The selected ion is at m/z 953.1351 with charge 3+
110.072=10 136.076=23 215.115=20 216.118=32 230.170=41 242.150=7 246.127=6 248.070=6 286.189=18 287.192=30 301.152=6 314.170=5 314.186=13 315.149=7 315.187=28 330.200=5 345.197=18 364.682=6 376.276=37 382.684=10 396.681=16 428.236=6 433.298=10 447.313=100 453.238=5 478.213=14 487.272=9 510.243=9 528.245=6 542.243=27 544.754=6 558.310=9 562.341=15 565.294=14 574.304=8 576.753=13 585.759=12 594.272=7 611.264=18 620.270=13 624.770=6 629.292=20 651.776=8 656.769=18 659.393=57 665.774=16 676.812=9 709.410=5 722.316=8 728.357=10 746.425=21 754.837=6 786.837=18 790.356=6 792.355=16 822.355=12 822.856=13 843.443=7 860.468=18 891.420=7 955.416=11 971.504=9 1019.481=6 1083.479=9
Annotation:
376.28 → y1 +K[+229.1629]
447.31 → y2 +A
562.34 → y3 +D
659.39 → y4 +P
330.20 → y4^2
746.43 → y5 +S
860.47 → y6 +N
345.20 → b1 +[+229.1629]-D
629.29 → b3 +M[+15.9949]H
315.15 → b3^2
792.36 → b4 +Y
396.68 → b4^2
955.42 → b5 +Y
478.21 → b5^2
1083.48 → b6 +Q
542.24 → b6^2
585.76 → b7^2 +S
665.77 → b8^2 +C[+57.0215]
722.32 → b9^2 +L
786.84 → b10^2 +E
822.36 → b11^2 +A
843.44 → y6-NH3
971.50 → y7-NH3
428.24 → b2-CH4SO
565.29 → b3-CH4SO
728.36 → b4-CH4SO
891.42 → b5-CH4SO
1019.48 → b6-CH4SO
576.75 → b7-H2O^2
656.77 → b8-H2O^2
242.15 → int(LQ)
248.07 → int(SC[+57.0215])
314.17 → int(LEA)
110.07 → H immonium
136.08 → Y immonium
230.17 → intact tag
822.86 → b11^2 M+1
Call: [+229.1629]-DM[+15.9949]HYYQSC[+57.0215]LEAILQNSPDAK[+229.1629]
Conf.: 0.99
PTMs: a TMT 6/10/11-plex tag on the N-terminus, oxidation on M2, carbamidomethylation on C8 and a TMT 6/10/11-plex tag on K20
Calculated mass: 2856.3828 Da
Share of listed intensity explained: 68%
Backbone bonds with an ion: 16 of 19
Residues whose order the peaks leave open: M2-H3, I12-Q14

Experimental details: Sampled organism(s): Mus musculus. Sample details: strain: C57BL/6 background; material: tibialis anterior muscle; health: mixed: healthy and Duchenne muscular dystrophy models; time: 16 weeks of age; multiplexed genotypes: wild type, mdx, mdx52 (3 mice each); fraction: IEF fraction 45. Digestion: trypsin. Run on Q Exactive, fragmented with HCD.